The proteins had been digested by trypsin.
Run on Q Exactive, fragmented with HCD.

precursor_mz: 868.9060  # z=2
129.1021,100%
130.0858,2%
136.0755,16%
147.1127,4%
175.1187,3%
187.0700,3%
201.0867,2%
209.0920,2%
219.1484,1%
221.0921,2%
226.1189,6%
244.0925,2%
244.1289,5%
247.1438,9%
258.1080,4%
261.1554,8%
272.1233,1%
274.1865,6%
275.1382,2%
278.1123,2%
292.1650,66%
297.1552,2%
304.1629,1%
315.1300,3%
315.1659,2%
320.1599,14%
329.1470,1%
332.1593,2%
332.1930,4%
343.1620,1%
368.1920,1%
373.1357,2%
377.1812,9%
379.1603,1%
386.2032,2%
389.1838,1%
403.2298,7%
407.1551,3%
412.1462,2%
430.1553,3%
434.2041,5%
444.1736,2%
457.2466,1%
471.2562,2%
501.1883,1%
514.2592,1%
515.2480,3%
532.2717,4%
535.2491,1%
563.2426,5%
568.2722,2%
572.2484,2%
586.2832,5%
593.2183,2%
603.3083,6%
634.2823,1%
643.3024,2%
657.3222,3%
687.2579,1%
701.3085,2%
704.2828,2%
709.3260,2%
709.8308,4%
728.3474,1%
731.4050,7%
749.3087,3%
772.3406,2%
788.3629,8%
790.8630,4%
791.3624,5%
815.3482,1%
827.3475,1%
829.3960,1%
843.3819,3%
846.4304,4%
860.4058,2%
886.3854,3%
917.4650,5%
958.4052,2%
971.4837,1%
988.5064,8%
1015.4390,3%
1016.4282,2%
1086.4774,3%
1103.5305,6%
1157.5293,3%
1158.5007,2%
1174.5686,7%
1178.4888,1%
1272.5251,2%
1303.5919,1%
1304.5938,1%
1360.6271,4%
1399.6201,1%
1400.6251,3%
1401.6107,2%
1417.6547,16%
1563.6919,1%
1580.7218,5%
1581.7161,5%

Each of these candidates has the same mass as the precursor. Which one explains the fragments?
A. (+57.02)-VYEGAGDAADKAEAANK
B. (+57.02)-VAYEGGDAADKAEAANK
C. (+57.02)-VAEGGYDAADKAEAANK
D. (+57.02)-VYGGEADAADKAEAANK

D
The number of matched b and y ions is 18 for A, 15 for B, 15 for C and 23 for D.

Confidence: fairly high, 90%
Peaks accounted for: 147.11 = y1; 261.16 = y2; 332.19 = y3; 403.23 = y4; 532.27 = y5; 603.31 = y6; 731.41 = y7; 846.43 = y8; 917.47 = y9; 988.51 = y10; 1103.53 = y11; 1174.57 = y12; 1360.63 = y14; 1417.65 = y15; 709.33 = y15++; 1580.72 = y16; 790.86 = y16++; 320.16 = b2; 377.18 = b3; 434.20 = b4; 563.24 = b5; 634.28 = b6; 749.31 = b7; 130.09 = y1-NH3; 244.13 = y2-NH3; 315.17 = y3-NH3; 386.20 = y4-NH3; 514.26 = y5-H2O; 515.25 = y5-NH3; 586.28 = y6-NH3; 829.40 = y8-NH3; 971.48 = y10-NH3; 643.30 = y13-H2O++; 1400.63 = y15-NH3; 1563.69 = y16-NH3; 129.10 = a1; 292.17 = a2; 535.25 = a5; 187.07 = internal GE; 201.09 = internal EA; 221.09 = internal YG; 244.09 = internal GGE; 258.11 = internal GEA; 272.12 = internal AEA; 278.11 = internal YGG; 315.13 = internal GGEA; 329.15 = internal ADAA; 343.16 = internal AEAA; 373.14 = internal GEAD; 407.16 = internal YGGE; 136.08 = imm Y; 709.83 = y15++ 13C; 791.36 = y16++ 13C; 1581.72 = y16 13C